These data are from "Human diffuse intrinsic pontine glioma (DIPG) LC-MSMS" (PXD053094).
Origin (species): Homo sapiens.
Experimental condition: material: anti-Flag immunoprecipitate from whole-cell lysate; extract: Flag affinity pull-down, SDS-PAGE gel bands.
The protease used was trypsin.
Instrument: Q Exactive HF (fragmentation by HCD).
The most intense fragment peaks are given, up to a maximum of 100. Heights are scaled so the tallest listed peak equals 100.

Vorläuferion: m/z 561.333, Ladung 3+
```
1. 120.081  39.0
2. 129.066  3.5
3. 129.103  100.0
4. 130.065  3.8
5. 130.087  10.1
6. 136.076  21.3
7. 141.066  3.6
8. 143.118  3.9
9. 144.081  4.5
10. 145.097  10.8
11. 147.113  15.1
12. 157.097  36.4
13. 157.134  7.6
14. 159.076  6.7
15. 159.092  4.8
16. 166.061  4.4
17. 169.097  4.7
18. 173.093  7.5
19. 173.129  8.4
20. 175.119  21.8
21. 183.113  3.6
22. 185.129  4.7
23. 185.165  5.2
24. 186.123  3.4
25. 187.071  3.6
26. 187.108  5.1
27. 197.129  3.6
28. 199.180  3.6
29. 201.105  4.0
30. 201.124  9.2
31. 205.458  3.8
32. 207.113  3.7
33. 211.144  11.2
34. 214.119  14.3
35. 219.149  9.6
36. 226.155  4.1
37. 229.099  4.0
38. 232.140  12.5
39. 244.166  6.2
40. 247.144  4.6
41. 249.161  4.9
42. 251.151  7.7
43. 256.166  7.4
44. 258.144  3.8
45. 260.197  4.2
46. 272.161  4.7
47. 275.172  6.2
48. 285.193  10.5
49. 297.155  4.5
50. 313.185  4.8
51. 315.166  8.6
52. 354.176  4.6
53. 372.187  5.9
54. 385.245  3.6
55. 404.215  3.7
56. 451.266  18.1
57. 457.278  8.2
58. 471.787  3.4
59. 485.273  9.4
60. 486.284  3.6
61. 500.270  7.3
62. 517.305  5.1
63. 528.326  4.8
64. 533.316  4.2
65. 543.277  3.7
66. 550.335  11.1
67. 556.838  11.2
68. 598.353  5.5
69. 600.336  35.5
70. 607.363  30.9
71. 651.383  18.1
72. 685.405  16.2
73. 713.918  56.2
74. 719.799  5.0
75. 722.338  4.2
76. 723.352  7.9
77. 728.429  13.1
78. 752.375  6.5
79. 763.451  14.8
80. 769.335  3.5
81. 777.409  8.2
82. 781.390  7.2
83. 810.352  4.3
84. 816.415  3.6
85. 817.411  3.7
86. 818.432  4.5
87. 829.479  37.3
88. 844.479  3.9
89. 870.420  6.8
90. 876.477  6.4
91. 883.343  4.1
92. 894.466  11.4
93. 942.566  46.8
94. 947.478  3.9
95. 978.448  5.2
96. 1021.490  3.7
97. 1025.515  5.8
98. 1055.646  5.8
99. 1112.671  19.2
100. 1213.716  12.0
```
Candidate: GVVGGVTGIITKPVEGAK
Conf.: firm, 99%
Modifications: none; Bond coverage: 13 of 17; Protein match: Intermembrane lipid transfer protein VPS13C (VPS13C, Q709C8); Species: Homo sapiens; Observed mass: 1680.977 Da; Order not fixed by the main ion series: G1-V2, G5-V6, P13-V14, G16-A17
Assignments: 129.066 is internal GA | 129.103 is a2 | 130.087 is y1-NH3 | 141.066 is internal TG-H2O | 147.113 is y1 | 157.097 is b2 | 159.076 is internal TG | 187.071 is internal EG | 197.129 is internal PV | 201.124 is y2-NH3 | 214.119 is internal VGG | 226.155 is internal KP | 256.166 is b3 | 258.144 is y3-NH3 | 272.161 is internal TGI | 275.172 is y3 | 285.193 is a4 | 313.185 is b4 | 315.166 is internal GGVT | 385.245 is internal TGII | 404.215 is y4 | 451.266 is b6-H2O | 471.787 is y9²⁺ | 485.273 is y5-H2O | 528.326 is y10²⁺ | 533.316 is b12-NH3²⁺ | 556.838 is y11²⁺ | 598.353 is y12-H2O²⁺ | 600.336 is y6 | 607.363 is y12²⁺ | 685.405 is y14²⁺ | 713.918 is y15²⁺ | 728.429 is y7 | 763.451 is y16²⁺ | 829.479 is y8 | 942.566 is y9 | 1055.646 is y10 | 1112.671 is y11 | 1213.716 is y12